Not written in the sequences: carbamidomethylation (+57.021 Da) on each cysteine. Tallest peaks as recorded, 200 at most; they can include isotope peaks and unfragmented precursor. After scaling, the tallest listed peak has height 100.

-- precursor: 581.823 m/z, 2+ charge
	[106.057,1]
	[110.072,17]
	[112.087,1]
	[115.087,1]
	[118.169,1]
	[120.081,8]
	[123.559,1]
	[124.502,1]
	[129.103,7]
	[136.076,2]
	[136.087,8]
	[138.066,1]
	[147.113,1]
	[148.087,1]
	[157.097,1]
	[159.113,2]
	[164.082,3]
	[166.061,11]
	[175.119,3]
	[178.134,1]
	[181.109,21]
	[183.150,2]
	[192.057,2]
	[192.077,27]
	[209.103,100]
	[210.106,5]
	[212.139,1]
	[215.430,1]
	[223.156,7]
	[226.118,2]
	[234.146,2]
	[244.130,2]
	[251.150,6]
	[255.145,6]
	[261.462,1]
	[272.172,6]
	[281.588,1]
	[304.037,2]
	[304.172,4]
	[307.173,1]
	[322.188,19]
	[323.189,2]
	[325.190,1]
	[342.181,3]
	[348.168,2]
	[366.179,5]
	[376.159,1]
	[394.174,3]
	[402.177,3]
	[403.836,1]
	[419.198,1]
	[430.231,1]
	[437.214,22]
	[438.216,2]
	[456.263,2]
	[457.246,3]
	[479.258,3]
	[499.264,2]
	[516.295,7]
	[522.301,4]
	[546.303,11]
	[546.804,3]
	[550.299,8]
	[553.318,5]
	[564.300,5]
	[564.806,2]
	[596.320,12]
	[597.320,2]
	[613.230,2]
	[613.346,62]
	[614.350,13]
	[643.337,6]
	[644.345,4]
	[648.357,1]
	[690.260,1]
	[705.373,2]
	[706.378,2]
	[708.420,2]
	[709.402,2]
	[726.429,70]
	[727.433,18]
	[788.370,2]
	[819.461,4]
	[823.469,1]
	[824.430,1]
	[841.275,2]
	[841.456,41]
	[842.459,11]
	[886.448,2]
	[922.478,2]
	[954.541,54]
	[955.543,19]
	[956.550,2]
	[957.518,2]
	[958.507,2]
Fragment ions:
m/z 110.072: imm. H
m/z 112.087: imm. R-NH3
m/z 120.081: imm. F
m/z 175.119: y1
m/z 181.109: a2
m/z 209.103: b2
m/z 210.106: b2 iso1
m/z 223.156: int(HL-CO)
m/z 251.150: int(HL)
m/z 255.145: y2-NH3
m/z 272.172: y2
m/z 307.173: y5^2
m/z 322.188: b3
m/z 323.189: b3 iso1
m/z 342.181: int(PPF)
m/z 366.179: int(HLD)
m/z 437.214: b4
m/z 438.216: b4 iso1
m/z 479.258: int(HLDL)
m/z 499.264: y4-NH3
m/z 516.295: y4
m/z 522.301: a5
m/z 546.303: y9^2
m/z 546.804: y9^2 iso1
m/z 550.299: b5
m/z 596.320: y5-NH3
m/z 597.320: y5-NH3 iso1
m/z 613.346: y5
m/z 614.350: y5 iso1
m/z 709.402: y6-NH3
m/z 726.429: y6
m/z 727.433: y6 iso1
m/z 824.430: y7-NH3
m/z 841.456: y7
m/z 842.459: y7 iso1
m/z 954.541: y8
m/z 955.543: y8 iso1
m/z 956.550: y8 iso2
Peptide: AHLDLPPFPR - high, 99%
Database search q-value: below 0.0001; Protein match: Group 3 truncated hemoglobin ctb (HCBAA847_1280, A0AAI8MMU9)

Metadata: The sample derives from Helicobacter cinaedi CCUG 18818 = ATCC BAA-847. enzyme=trypsin. Spectrometer: Q Exactive HF.